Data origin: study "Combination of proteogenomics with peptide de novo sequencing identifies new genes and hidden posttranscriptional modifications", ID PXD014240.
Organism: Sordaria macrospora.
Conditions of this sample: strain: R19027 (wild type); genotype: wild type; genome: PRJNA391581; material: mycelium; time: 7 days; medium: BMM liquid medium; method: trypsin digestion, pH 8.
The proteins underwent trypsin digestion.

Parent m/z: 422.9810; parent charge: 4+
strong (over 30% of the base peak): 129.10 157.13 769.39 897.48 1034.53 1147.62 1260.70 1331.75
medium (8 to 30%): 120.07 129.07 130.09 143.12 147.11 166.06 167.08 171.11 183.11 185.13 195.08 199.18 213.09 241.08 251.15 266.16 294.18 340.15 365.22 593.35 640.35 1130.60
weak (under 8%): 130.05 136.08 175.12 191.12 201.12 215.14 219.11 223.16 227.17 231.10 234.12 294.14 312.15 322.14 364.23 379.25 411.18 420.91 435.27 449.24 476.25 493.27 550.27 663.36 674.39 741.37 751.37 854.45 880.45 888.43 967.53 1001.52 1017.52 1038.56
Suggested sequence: EEVAILHKEFQAFK (99%)
Mods: none
Backbone bonds with an ion: 9 of 13
Order taken from the database: E1-V3, L6-H7, F10-Q11
Assigned peaks: y1 147.11, y2 294.18, y3 365.22, y3^2 183.11, y5 640.35, y6 769.39, y7 897.48, y7^2 449.24, y9 1147.62, y10 1260.70, y10^3 420.91, y11 1331.75, y1-H2O 129.10, y1-NH3 130.09, y4-NH3 476.25, y7-NH3 880.45, y8-NH3 1017.52, y9-NH3 1130.60, b2-H2O 241.08, b3-H2O 340.15, b4-H2O 411.18, a2 231.10, internal VA-CO 143.12, internal AI-CO 157.13, internal VA 171.11, internal AI 185.13, internal AF-CO 191.12, internal IL-CO 199.18, internal AF 219.11, internal LH-CO 223.16, internal IL 227.17, internal LH 251.15, internal HK 266.16, internal ILH 364.23, internal LHK 379.25, internal AILH 435.27